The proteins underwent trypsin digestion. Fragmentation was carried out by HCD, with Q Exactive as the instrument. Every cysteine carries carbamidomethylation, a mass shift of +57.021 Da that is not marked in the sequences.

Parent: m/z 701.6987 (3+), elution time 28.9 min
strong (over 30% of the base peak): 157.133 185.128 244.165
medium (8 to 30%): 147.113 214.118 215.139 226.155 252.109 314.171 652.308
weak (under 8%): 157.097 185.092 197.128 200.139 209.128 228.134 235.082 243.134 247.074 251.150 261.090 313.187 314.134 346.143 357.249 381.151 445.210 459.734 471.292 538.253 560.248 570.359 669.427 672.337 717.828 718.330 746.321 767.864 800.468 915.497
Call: ALEMLHNHEIDMVVNIPK 0.99
PTMs: none; Elemental formula: C92H151N25O27S2; Theoretical neutral mass: 2102.0653 Da; Mass error: +4.3 ppm; Matched intensity: 91%; Observed mass: 2102.074 Da; Residues whose order the peaks leave open: A1-L2, L5-E9
Peak annotations: y2 at 244.17 | a2 at 157.13 | b2 at 185.13 | y2-H2O at 226.16 | b3 at 314.17 | y1 at 147.11 | b11++ at 652.31 | int HN at 252.11 | int LE-CO at 215.14 | int VN at 214.12 | int DMV at 346.14 | int LE at 243.13 | int VVN at 313.19 | b4 at 445.21 | int DM at 247.07 | y5 at 570.36 | y4 at 471.29 | int NI-CO at 200.14 | y3 at 357.25 | b12++ M+1 at 718.33 | b12++ at 717.83 | y8 at 915.50 | b9++ at 538.25 | y7 at 800.47 | int NI at 228.13 | int EM at 261.09 | int LH at 251.15 | y6 at 669.43 | int NHE at 381.15